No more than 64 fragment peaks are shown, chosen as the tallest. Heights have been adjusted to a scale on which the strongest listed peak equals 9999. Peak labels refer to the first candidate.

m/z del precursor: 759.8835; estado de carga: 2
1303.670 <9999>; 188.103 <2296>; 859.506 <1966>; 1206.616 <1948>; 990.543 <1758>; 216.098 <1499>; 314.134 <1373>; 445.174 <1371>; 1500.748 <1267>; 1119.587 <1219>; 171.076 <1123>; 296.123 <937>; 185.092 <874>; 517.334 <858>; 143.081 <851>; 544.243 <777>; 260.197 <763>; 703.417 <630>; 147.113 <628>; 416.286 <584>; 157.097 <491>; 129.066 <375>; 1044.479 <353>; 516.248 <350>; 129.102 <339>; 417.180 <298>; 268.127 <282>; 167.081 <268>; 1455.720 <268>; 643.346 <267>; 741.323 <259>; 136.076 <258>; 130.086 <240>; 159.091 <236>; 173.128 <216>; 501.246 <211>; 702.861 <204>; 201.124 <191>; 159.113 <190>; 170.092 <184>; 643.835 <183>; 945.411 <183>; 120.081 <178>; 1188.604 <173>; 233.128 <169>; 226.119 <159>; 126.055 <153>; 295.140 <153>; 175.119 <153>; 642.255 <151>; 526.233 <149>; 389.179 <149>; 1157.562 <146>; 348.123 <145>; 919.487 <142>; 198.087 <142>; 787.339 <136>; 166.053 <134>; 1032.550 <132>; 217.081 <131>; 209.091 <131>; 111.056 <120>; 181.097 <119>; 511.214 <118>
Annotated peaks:
147.113 → y1
260.197 → y2
416.286 → y4
517.334 → y5
703.417 → y6
859.506 → y8
990.543 → y9
1119.587 → y10
1206.616 → y11
1303.670 → y12
702.861 → y13^2
216.098 → b2
129.102 → y1-18
130.086 → y1-17
1188.604 → y11-18
198.087 → b2-18
295.140 → b3-18
296.123 → b3-17
511.214 → b5-18
642.255 → b6-18
741.323 → b7-18
188.103 → a2
157.097 → internal VG
167.081 → internal PS-18
185.092 → internal PS
217.081 → internal SE
314.134 → internal PSE
348.123 → internal SEM
417.180 → internal EMVG
445.174 → internal PSEM
544.243 → internal PSEMV
159.091 → W immonium
Interpretation: NTPSEMVGWTGVIK (99%)
PTMs: none
Elemental formula: C67H107N17O21S
Theoretical neutral mass: 1517.7548 Da
Mass error: -1.6 ppm
Explained intensity: 79%
Bond coverage: 11 of 13
Order not shown by the fragments: V7-G8, G11-V12

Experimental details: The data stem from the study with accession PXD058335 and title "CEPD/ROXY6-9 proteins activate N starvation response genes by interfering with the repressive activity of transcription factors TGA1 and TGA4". The biological source of the sample is Arabidopsis thaliana. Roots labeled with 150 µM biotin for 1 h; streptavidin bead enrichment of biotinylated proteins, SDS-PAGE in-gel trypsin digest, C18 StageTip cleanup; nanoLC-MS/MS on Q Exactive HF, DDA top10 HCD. Conditions of this sample: strain: Col-0; material: root; treatment: biotin 150 µM, 1 h; extract: streptavidin pull-down of biotinylated proteins. For digestion, trypsin was used. The peptides were measured on Q Exactive HF. Fragment peaks have been charge-reduced to 1+ wherever their charge could be determined.